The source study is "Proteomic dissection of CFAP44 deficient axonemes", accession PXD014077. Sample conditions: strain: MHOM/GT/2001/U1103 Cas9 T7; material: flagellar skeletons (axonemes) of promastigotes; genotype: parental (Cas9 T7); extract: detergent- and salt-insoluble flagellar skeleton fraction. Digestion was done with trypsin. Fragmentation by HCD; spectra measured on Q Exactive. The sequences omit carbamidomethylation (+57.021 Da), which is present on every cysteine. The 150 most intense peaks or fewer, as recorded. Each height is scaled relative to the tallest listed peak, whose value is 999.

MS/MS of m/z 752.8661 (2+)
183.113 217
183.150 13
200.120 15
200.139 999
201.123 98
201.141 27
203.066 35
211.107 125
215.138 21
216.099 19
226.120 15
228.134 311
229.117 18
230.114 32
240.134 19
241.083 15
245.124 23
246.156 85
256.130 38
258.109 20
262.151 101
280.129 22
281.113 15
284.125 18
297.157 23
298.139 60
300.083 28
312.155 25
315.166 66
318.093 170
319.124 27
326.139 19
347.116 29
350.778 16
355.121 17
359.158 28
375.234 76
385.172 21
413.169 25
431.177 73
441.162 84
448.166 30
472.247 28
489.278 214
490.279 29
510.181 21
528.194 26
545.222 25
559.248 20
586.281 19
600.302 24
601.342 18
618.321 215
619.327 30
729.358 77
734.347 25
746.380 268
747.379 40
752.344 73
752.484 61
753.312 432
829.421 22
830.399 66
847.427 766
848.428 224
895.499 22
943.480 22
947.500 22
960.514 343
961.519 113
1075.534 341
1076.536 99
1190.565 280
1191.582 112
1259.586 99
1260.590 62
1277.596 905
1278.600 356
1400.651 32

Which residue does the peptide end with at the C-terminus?
Arginine [R].

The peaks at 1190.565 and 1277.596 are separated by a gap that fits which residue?
They sit 87.031 apart, and that matches serine (S) (residue mass 87.032).

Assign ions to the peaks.
y2 +SR at 262.151, y3 +L at 375.234, y4 +N at 489.278, y5 +E at 618.321, y6 +Q at 746.380, y7 +T at 847.427, y8 +I at 960.514, y9 +D at 1075.534, y10 +D at 1190.565, y11 +S at 1277.596, b2 +NL at 228.134, b3 +S at 315.166, b5 +DD at 545.222, y2-NH3 at 245.124, y4-NH3 at 472.247, y6-NH3 at 729.358, y7-H2O at 829.421, y7-NH3 at 830.399, y8-NH3 at 943.480, y11-H2O at 1259.586, b2-NH3 at 211.107, b3-H2O at 297.157, b3-NH3 at 298.139, b4-NH3 at 413.169, b5-NH3 at 528.194, a2 at 200.139, int. LS-H2O at 183.113, int. LS at 201.123, int. SD at 203.066, int. IT at 215.138, int. DI at 229.117, int. TQ at 230.114, int. QE at 258.109, int. SDD-H2O at 300.083, int. SDD at 318.093, int. TQE at 359.158, int. LSDD at 431.177, a2 iso1 at 201.141, y4 iso1 at 490.279, y5 iso1 at 619.327, y6 iso1 at 747.379, y7 iso1 at 848.428, y8 iso1 at 961.519, y9 iso1 at 1076.536, y11-H2O iso1 at 1260.590, y11 iso1 at 1278.600

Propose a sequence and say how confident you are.
NLSDDITQENLSR - very high

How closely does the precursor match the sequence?
The deviation from the calculated m/z of 752.8655 is +0.8 ppm.

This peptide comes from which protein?
RRM domain-containing protein (LMXM_33_2700, E9B560), residues 182 to 194.

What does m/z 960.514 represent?
At m/z 960.514 the ion is y8, which denotes the last 8 residues (ITQENLSR), charge 1+.